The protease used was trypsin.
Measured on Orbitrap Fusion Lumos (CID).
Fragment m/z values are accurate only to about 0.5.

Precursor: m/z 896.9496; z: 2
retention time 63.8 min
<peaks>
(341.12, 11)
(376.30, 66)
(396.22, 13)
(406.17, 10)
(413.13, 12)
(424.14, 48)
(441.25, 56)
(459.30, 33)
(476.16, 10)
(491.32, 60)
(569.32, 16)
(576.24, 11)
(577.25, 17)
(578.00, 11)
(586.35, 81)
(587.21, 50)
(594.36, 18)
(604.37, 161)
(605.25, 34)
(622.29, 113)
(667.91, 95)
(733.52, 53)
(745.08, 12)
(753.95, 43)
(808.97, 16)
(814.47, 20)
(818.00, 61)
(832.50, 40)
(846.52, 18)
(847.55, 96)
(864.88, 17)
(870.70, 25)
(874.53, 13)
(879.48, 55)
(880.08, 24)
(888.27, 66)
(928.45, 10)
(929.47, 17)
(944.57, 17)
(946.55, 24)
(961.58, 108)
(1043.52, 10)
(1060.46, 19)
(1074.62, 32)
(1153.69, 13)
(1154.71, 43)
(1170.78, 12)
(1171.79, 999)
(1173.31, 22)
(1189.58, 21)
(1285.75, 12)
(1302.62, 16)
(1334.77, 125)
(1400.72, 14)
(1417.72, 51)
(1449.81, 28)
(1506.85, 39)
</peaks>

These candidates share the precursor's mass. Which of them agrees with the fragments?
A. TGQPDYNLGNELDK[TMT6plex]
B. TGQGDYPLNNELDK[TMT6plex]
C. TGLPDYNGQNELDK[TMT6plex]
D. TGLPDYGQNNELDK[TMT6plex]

TGQGDYPLNNELDK[TMT6plex], choice B. Ion matches (b and y): 14 for A, 24 for B, 12 for C and 14 for D.

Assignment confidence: 0.99
What each peak is: 376.30 [y1], 491.32 [y2], 733.52 [y4], 847.55 [y5], 961.58 [y6], 1074.62 [y7], 1171.79 [y8], 1334.77 [y9], 667.91 [y9++], 1449.81 [y10], 1506.85 [y11], 753.95 [y11++], 818.00 [y12++], 459.30 [b5], 622.29 [b6], 832.50 [b8], 946.55 [b9], 1189.58 [b11], 1302.62 [b12], 1417.72 [b13], 1154.71 [y8-NH3], 441.25 [b5-H2O], 814.47 [b8-H2O], 928.45 [b9-H2O], 586.35 [y8++ or y3-H2O], 604.37 [y3 or b6-H2O]